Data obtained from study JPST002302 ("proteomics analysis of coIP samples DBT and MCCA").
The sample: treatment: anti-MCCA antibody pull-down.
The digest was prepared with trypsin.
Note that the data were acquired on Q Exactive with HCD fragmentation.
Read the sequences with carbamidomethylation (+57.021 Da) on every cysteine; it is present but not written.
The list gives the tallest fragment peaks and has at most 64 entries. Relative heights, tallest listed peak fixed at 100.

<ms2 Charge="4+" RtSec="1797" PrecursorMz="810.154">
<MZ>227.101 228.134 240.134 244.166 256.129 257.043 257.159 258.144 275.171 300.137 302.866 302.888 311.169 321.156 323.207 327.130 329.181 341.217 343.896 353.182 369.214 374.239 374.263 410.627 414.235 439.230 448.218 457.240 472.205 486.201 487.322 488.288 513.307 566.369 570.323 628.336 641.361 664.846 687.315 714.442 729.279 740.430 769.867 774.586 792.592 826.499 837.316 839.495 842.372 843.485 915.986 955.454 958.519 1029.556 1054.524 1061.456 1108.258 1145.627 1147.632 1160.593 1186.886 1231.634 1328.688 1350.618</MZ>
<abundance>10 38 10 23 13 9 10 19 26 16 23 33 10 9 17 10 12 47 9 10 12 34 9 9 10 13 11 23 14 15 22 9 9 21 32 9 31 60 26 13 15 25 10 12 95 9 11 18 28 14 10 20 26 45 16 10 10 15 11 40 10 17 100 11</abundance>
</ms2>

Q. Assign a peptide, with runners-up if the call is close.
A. NITQIAVVM[Oxidation]GSCTAGGAYVPAMADENIIVQK
Conf.: 0.99

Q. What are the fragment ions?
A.
mz,ion
1328.688,y12
664.846,y12(2+)
341.217,internal-NII
1029.556,y9
1160.593,y10
228.134,b2
374.239,y3
570.323,b5
641.361,b6
958.519,y8
275.171,y2
740.430,b7
457.240,b4
244.166,y4(2+)
487.322,y4
258.144,y2-NH3
839.495,b8
1231.634,y11
300.137,internal-PAM
486.201,internal-PAMAD
843.485,y7
472.205,internal-DENI
439.230,b4-H2O
329.181,b3
311.169,b3-H2O
414.235,internal-TQIA
257.159,y2-H2O

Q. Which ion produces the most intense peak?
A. The ion observed at m/z 1328.688 is y12. It represents the last 12 residues (PAMADENIIVQK), charge 1+.